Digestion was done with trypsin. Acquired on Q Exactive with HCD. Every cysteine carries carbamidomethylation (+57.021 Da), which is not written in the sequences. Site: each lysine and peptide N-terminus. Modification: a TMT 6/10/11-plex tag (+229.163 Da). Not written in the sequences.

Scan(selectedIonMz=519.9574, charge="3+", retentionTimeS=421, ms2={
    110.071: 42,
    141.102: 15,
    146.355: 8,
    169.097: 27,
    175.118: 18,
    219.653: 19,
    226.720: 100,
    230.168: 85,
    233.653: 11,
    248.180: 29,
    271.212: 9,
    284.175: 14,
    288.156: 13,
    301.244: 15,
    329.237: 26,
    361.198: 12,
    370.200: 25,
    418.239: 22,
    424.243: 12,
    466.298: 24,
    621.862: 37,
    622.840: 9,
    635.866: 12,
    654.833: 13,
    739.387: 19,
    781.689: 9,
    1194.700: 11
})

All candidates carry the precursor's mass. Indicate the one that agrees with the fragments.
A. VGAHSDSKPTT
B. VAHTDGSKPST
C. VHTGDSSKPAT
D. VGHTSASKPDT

C, peptide VHTGDSSKPAT. Ion types: b and y; matched: 1 for A, 1 for B, 8 for C and 2 for D.

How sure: secure, 99%
Annotated peaks:
ion	m/z
H immonium	110.071
intact tag	230.168
b2++	233.653
b3++	284.175
y3	288.156
a1	301.244
b1	329.237
b5-H2O++	361.198
b5++	370.200
b2	466.298
b8++	635.866
b5	739.387